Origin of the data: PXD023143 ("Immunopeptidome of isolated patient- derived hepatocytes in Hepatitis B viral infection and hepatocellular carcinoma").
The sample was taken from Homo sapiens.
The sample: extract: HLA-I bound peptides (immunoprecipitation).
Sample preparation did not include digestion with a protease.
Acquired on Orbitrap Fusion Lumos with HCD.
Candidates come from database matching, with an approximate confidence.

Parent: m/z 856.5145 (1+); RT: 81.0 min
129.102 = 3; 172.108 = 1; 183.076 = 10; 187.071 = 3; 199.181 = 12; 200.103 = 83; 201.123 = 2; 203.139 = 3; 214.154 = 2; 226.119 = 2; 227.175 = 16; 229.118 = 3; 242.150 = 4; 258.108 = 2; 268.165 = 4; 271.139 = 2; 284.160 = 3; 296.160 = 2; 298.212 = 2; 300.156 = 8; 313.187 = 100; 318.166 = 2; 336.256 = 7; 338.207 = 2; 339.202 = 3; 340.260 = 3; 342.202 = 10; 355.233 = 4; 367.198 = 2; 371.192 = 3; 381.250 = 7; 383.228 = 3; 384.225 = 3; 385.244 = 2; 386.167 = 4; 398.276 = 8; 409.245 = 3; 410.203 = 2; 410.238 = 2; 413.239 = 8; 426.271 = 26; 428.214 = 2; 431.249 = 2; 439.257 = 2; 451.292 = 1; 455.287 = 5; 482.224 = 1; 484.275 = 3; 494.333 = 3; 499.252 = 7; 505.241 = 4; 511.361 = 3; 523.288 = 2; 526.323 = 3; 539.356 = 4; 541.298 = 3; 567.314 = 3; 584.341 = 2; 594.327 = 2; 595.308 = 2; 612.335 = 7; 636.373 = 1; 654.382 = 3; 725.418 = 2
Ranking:
* AQIILDAI (probable, 90%)
Modified residues: none
Elemental formula: C39H69N9O12
Calculated monoisotopic mass: 855.5066 Da
Mass error: +0.8 ppm
Share of listed intensity explained: 74%
Precursor neutral mass: 855.507 Da
Order not fixed by the main ion series: A1-Q2
Fragment annotation: y2 203.139 | y3 318.166 | y4 431.249 | b2 200.103 | b3 313.187 | b4 426.271 | b5 539.356 | b6 654.382 | b7 725.418 | y3-H2O 300.156 | y4-H2O 413.239 | y5-H2O 526.323 | b4-NH3 409.245 | b6-H2O 636.373 | a2 172.108 | a4 398.276 | a5 511.361 | internal DA 187.071 | internal II-CO 199.181 | internal LD-CO 201.123 | internal QI-CO 214.154 | internal II 227.175 | internal LD 229.118 | internal QI 242.150 | internal IIL 340.260 | internal ILD 342.202 | internal QII 355.233 | internal IILD 455.287